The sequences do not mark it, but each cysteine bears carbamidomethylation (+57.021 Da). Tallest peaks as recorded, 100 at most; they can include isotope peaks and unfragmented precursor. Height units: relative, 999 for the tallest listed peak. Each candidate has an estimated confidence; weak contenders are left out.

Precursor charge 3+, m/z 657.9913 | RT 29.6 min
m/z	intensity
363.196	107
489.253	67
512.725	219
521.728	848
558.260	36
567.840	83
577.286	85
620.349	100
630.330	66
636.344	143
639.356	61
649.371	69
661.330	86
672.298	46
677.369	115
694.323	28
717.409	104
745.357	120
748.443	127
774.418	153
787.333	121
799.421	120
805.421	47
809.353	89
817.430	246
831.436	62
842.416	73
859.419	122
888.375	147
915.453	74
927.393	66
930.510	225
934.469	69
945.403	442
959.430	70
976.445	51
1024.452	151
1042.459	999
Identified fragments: y10 1042.459, y10(2+) 521.728, y9 945.403, b10 817.430, b11 930.510, y10-18(2+) 512.725, y10-18 1024.452, y8 888.375, y7 787.333, b10-18 799.421, y9-18 927.393, y6 672.298, y5 558.260
First choice: VGPPPAPSGGLPGTDNSD[Dehydrated]QAR (prob. 25%); VGPPPAPSGGLPGTDNS[Dehydrated]DQAR (prob. 10%)
Too few site-determining ions to place the modification firmly.

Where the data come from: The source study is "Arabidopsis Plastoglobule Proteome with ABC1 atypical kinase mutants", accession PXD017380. Origin (species): Arabidopsis thaliana. Sample details: strain: Col-0; time: 2.5 weeks growth; medium: soil, 16 hour photoperiod. The proteins had been digested by trypsin. Which instrument? Q Exactive.